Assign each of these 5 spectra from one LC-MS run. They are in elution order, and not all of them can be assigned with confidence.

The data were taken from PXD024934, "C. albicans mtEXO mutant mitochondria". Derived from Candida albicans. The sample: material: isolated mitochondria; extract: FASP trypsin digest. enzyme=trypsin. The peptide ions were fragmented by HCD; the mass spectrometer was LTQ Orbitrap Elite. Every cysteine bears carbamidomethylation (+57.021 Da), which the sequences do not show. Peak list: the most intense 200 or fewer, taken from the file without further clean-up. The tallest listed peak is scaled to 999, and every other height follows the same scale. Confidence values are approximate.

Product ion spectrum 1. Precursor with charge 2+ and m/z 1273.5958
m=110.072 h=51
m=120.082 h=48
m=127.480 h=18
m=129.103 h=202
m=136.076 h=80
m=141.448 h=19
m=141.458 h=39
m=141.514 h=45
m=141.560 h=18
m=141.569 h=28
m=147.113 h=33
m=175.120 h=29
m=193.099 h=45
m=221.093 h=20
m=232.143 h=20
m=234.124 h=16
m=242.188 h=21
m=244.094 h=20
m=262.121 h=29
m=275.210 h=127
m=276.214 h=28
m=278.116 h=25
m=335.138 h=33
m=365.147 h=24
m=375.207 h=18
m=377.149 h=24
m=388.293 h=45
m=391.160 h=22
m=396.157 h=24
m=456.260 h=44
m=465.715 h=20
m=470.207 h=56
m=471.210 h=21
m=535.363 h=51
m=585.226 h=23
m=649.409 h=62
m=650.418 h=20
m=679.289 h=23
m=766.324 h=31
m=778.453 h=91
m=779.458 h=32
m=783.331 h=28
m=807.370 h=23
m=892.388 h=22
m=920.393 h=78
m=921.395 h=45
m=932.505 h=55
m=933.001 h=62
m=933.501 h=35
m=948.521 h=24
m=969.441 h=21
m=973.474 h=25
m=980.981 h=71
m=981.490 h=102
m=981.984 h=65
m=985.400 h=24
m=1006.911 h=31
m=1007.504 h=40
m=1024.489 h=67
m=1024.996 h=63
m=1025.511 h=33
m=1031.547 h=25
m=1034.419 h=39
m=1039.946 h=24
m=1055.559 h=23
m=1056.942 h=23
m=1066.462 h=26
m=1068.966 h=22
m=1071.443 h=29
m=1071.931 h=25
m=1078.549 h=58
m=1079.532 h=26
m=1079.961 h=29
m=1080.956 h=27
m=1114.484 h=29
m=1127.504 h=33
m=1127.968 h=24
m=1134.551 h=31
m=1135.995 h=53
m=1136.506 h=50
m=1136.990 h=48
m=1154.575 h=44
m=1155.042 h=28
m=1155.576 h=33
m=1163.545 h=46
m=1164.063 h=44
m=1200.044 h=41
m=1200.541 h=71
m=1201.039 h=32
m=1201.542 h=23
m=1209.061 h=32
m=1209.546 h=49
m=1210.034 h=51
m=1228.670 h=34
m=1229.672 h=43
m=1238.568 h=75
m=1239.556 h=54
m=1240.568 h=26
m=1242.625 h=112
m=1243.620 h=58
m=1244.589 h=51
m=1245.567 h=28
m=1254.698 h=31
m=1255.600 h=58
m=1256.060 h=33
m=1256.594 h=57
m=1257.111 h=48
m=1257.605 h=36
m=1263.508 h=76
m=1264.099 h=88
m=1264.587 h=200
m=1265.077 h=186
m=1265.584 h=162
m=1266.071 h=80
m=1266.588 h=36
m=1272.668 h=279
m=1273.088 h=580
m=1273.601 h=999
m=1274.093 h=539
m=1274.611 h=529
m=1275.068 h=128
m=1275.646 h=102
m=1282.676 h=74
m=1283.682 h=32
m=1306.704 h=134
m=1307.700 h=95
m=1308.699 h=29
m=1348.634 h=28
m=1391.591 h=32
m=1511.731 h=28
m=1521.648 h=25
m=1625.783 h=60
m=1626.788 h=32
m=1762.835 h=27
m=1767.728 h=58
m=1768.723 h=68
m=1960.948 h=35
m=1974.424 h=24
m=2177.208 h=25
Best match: GYGGYSPTHNNDKFNDENFIKK picked at isotope +1 (prob. 99%)
Taxon: Candida albicans | Order not fixed by the main ion series: P7-T8, N11-D12, N15-D16
Ion assignments:
imm H	110.072
imm F	120.082
y1-H2O	129.103
imm Y	136.076
y1	147.113
a2	193.099
b2	221.093
internal FN-CO	234.124
internal IK	242.188
internal EN	244.094
internal FN	262.121
y2	275.210
y2 13C	276.214
b3	278.116
b4	335.138
internal GGYS	365.147
internal NFI	375.207
internal FND	377.149
y3	388.293
internal ENF	391.160
y4	535.363
b6	585.226
y5	649.409
y5 13C	650.418
y6	778.453
y6 13C	779.458
b8	783.331
b9	920.393
b9 13C	921.395
y16^2	980.981
y16^2 13C	981.490
y16^2 13C2	981.984
y8	1007.504
y17^2	1024.489
y17^2 13C	1024.996
b10	1034.419
y19^2	1134.551
b20^2	1135.995
b20^2 13C	1136.506
y9	1154.575
y9 13C	1155.576
b21^2	1200.044
b21^2 13C	1200.541
b21^2 13C2	1201.039
b21^2 13C3	1201.542
y21^2	1244.589
b12	1263.508
precursor-H2O^2	1264.099
precursor-NH3^2	1264.587
precursor^2	1273.088
y10	1282.676
y10 13C	1283.682
b13	1391.591
y12	1511.731
b14-NH3	1521.648
y13	1625.783
y13 13C	1626.788
y14	1762.835
b16	1767.728
b16 13C	1768.723
y16	1960.948

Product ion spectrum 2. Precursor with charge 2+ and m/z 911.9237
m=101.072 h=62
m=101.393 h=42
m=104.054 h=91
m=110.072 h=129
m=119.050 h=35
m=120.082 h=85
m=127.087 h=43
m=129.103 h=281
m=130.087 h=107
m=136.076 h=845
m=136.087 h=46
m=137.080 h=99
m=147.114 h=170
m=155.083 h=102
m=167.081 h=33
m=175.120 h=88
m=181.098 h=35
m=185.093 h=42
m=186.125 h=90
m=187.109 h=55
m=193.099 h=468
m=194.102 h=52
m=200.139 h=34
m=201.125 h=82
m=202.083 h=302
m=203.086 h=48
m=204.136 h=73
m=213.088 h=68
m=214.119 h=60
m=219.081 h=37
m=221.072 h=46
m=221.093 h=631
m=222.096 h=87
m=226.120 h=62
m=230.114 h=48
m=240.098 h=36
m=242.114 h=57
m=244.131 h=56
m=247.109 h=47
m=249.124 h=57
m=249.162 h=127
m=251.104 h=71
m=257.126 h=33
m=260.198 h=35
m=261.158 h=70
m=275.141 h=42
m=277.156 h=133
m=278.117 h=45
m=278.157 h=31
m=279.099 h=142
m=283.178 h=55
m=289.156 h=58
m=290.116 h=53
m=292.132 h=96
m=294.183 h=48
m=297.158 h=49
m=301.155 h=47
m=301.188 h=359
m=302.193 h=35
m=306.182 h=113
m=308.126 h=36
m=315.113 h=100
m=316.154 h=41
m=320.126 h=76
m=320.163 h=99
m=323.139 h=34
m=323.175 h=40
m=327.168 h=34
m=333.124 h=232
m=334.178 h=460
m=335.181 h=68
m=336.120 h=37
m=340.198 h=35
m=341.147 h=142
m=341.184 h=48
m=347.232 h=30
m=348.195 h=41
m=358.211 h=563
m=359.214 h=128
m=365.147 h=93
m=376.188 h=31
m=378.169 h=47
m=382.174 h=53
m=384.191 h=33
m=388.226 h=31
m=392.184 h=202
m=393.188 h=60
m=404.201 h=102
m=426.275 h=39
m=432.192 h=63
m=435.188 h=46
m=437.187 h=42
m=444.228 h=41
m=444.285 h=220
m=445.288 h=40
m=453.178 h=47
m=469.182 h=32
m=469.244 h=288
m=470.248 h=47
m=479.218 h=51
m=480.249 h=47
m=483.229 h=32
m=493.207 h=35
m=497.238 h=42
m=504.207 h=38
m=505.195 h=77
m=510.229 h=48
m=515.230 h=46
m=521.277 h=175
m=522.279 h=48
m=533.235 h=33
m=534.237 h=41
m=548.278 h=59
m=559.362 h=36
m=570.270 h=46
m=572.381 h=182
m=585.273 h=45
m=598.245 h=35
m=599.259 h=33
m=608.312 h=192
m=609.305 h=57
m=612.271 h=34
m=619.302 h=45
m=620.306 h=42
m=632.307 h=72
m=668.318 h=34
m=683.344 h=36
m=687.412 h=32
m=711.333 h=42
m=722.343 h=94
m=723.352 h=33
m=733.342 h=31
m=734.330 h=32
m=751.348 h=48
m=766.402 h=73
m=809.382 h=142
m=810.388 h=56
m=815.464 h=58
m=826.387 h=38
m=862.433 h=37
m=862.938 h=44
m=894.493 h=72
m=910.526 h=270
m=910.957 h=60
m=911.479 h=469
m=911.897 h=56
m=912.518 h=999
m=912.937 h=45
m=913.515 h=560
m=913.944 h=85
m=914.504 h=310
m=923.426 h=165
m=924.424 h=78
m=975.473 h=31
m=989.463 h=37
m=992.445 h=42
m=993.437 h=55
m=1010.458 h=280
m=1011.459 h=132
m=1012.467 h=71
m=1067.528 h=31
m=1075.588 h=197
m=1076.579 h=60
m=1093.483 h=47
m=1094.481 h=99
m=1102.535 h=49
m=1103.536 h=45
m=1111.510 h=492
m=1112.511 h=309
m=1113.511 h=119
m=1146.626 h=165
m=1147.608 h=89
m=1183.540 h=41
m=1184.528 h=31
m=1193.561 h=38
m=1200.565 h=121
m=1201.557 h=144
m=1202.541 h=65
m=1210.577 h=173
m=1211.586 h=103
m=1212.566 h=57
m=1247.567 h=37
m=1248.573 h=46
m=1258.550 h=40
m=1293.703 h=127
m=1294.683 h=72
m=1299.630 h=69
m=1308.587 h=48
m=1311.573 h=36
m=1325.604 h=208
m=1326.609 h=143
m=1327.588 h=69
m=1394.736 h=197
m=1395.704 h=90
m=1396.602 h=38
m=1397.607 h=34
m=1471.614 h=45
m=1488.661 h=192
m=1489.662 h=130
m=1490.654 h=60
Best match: GYIYDVTSNSNSYGPGK picked at isotope +1 (prob. 99%)
Taxon: Candida albicans | Order not fixed by the main ion series: G1-Y2
Ion assignments:
internal GP-CO	127.087
y1-H2O	129.103
y1-NH3	130.087
imm Y	136.076
imm Y 13C	137.080
y1	147.114
internal GP	155.083
y2-H2O	186.125
y2-NH3	187.109
a2	193.099
a2 13C	194.102
internal VT	201.125
internal SN	202.083
internal SN 13C	203.086
y2	204.136
b2	221.093
b2 13C	222.096
internal YI-CO	249.162
internal SY	251.104
internal YI	277.156
internal YI 13C	278.157
internal YD	279.099
y3-H2O	283.178
internal SYG-H2O	290.116
y3	301.188
y3 13C	302.193
a3	306.182
internal SYG	308.126
internal DVT	316.154
b3	334.178
b3 13C	335.181
y4-H2O	340.198
y4-NH3	341.184
y4	358.211
y4 13C	359.214
internal NSY	365.147
internal YDV	378.169
internal IYD	392.184
internal IYD 13C	393.188
a4	469.244
a4 13C	470.248
internal YDVT	479.218
b4	497.238
y5	521.277
y5 13C	522.279
y6	608.312
b5	612.271
a6	683.344
b6	711.333
y7	722.343
y7 13C	723.352
y8	809.382
y8 13C	810.388
y9	923.426
y9 13C	924.424
y10-H2O	992.445
y10-NH3	993.437
y10	1010.458
y10 13C	1011.459
y10 13C2	1012.467
y11-NH3	1094.481
y11	1111.510
y11 13C	1112.511
y11 13C2	1113.511
y12-NH3	1193.561
y12	1210.577
y12 13C	1211.586
y13-NH3	1308.587
y13	1325.604
y13 13C	1326.609
y14	1488.661
y14 13C	1489.662
y14 13C2	1490.654

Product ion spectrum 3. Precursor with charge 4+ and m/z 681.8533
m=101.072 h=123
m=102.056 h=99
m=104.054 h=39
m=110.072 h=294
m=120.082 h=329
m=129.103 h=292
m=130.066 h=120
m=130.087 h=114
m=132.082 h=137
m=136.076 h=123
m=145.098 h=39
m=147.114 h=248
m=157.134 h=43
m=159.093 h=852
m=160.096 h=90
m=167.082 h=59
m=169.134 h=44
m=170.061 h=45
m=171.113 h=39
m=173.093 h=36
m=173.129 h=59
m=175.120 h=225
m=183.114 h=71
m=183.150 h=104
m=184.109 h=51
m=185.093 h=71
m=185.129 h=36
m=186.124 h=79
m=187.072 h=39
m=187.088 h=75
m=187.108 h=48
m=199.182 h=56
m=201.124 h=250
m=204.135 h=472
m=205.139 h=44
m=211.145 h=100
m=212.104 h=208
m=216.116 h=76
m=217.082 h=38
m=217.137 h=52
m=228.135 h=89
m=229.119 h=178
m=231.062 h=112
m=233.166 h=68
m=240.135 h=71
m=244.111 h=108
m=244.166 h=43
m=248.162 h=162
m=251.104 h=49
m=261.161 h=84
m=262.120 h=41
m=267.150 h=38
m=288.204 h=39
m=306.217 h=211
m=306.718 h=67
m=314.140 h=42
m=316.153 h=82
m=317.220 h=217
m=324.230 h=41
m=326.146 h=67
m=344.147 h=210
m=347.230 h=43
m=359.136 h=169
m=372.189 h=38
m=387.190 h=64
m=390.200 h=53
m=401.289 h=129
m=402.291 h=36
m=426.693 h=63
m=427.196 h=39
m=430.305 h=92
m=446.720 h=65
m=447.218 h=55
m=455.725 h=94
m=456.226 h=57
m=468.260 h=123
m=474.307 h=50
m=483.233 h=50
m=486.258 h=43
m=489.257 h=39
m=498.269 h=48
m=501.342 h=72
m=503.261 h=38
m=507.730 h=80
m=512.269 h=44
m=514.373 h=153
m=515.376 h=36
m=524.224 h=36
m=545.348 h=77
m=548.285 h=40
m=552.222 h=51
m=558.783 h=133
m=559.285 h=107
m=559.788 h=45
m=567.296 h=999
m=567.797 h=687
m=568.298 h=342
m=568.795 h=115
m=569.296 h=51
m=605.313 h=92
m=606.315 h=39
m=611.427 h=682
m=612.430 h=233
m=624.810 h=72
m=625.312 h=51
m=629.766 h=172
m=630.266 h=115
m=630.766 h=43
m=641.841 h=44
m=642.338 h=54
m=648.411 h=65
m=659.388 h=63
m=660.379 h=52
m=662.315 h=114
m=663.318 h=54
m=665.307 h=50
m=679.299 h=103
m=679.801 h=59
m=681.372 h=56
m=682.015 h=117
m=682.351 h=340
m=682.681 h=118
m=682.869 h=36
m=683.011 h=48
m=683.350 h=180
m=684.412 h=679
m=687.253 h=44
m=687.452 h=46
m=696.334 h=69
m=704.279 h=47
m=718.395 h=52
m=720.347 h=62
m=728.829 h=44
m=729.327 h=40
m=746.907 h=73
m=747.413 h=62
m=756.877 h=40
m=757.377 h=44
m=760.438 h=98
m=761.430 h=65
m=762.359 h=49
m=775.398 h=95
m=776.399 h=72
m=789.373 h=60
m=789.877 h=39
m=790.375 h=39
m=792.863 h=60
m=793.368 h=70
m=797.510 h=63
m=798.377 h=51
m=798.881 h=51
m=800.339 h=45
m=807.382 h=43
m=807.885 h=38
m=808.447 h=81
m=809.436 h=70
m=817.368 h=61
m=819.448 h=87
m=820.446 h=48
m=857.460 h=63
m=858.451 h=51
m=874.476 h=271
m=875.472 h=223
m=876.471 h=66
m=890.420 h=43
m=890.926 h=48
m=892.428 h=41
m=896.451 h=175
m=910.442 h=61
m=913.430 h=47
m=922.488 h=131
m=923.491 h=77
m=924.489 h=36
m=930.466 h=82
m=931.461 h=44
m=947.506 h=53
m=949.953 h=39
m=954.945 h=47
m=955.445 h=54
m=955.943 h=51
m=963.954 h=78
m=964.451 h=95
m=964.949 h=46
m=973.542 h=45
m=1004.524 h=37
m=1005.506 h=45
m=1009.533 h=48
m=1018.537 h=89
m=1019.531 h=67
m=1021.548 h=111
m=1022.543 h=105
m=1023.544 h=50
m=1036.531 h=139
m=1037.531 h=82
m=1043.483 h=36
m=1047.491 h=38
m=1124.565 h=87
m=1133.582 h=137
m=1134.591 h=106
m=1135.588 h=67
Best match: INQGLTSHHHWQSSPSEWPLLLR picked at isotope +1 (prob. 85%); alternatively another sequence or form (prob. 15%)
Taxon: Candida albicans | Order not fixed by the main ion series: I1-N2, Q3-S7, H8-Q12, P15-E17
Ion assignments:
imm Q	101.072
imm E	102.056
imm H	110.072
imm W	159.093
imm W 13C	160.096
y1	175.120
b2	228.135
y2	288.204
y5^2	306.217
y5^2 13C	306.718
internal PLL	324.230
internal TSH	326.146
y3	401.289
y3 13C	402.291
y4	514.373
y4 13C	515.376
y5	611.427
y5 13C	612.430
b12^2	720.347
y6	797.510
b14-H2O^2	798.377
b14-H2O^2 13C	798.881
b14^2	807.382
b14^2 13C	807.885
b16-H2O^2	890.420
b16-H2O^2 13C	890.926
b17-H2O^2	954.945
b17-H2O^2 13C	955.445
b17-H2O^2 13C2	955.943
b17^2	963.954
b17^2 13C	964.451
b17^2 13C2	964.949
y16^2	1005.506

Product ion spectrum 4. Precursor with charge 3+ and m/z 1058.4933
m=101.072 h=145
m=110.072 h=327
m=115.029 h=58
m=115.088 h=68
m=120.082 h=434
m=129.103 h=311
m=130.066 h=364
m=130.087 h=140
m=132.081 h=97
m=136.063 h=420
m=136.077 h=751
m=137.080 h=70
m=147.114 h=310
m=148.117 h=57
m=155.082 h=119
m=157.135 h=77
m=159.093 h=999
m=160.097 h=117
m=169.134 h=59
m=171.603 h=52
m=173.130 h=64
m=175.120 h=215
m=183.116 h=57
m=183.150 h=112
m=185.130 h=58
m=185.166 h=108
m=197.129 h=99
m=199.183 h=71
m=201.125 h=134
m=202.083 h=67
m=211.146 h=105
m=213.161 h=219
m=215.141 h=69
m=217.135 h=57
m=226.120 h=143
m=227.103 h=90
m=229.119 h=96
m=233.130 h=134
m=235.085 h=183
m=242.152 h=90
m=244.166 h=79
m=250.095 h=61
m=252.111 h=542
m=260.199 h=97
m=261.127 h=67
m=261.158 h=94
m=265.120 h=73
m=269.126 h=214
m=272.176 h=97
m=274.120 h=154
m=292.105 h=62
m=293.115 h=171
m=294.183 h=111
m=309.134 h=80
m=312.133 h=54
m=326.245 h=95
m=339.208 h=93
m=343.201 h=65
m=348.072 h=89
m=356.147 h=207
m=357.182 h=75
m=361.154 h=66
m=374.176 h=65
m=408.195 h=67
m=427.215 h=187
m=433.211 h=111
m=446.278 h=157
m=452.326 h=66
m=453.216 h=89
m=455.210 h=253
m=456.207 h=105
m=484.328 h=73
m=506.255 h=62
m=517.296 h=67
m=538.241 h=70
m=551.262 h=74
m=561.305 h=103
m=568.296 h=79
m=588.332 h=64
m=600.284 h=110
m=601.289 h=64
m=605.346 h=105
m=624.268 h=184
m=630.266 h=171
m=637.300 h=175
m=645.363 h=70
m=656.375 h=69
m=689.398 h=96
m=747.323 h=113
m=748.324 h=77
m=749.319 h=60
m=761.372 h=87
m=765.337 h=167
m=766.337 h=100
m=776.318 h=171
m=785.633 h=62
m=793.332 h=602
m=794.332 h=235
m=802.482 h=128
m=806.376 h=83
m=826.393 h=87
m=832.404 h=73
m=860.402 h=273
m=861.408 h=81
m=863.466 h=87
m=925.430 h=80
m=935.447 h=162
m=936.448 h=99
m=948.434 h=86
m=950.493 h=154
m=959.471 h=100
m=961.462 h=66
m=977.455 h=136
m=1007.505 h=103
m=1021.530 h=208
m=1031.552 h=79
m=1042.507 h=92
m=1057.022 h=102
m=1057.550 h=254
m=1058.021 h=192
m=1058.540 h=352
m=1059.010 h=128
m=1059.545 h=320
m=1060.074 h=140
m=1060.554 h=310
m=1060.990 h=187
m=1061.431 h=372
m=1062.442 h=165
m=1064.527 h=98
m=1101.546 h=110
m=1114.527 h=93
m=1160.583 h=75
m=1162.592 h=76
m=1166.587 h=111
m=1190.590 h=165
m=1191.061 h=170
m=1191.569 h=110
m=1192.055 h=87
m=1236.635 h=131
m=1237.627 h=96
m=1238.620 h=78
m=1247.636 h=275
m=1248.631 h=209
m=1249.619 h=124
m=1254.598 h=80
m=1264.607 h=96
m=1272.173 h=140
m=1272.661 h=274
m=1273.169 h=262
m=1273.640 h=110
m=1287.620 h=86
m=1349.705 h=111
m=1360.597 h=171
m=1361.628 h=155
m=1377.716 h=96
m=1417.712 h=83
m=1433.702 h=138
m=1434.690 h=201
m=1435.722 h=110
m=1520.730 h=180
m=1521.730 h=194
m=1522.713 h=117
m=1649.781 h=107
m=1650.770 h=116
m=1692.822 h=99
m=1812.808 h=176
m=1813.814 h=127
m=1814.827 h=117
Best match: NHGSSFYPGNWLYESWSENDLKDWLK picked at isotope +1 (prob. 98%)
Taxon: Candida albicans | Order not fixed by the main ion series: N1-H2, S4-F6, P8-N10, N19-D20
Ion assignments:
imm H	110.072
imm F	120.082
y1-H2O	129.103
y1-NH3	130.087
imm Y	136.077
imm Y 13C	137.080
y1	147.114
y1 13C	148.117
imm W	159.093
imm W 13C	160.097
b2-NH3	235.085
b2	252.111
y2	260.199
internal PGN	269.126
b3-NH3	292.105
b3	309.134
internal SWS	361.154
internal FYP	408.195
y3	446.278
y4	561.305
b11^2	624.268
b6	630.266
y5	689.398
a7	765.337
a7 13C	766.337
b7-NH3	776.318
b7	793.332
b7 13C	794.332
y6	802.482
y8	1031.552
b10	1061.431
b10 13C	1062.442
y9	1160.583
y19^2	1190.590
y10	1247.636
y10 13C	1248.631
b12	1360.597
y11	1433.702
y12	1520.730
y12 13C	1521.730
y13	1649.781
y14	1812.808
y14 13C	1813.814
y14 13C2	1814.827

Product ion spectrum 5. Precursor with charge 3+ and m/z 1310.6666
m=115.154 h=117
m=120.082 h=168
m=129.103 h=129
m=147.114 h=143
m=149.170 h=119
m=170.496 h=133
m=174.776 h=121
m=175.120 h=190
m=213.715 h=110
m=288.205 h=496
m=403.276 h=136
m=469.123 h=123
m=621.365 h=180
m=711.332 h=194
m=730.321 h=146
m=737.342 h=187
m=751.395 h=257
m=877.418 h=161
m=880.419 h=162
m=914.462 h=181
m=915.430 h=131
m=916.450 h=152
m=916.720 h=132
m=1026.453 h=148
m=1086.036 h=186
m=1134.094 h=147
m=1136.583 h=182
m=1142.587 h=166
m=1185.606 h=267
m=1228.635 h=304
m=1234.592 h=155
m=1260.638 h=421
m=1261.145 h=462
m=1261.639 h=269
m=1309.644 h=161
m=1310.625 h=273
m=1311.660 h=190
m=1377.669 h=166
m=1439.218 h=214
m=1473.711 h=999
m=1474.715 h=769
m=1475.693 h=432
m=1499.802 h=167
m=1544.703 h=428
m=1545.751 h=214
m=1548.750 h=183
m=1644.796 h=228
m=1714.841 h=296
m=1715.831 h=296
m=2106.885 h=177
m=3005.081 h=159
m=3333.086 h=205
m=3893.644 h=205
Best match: AALNHLMYSLASEEKEIQAIAVAPGVVDTEMQNDIR picked at isotope +3 (prob. 60%); alternatively another sequence or form (prob. 40%)
Ion assignments:
y1	175.120
y2	288.205
y13^2	737.342
b7	751.395
b8	914.462
b21-NH3^2	1134.094
b21^2	1142.587
b11	1185.606
y13	1473.711
y13 13C	1474.715
y16	1714.841
y16 13C	1715.831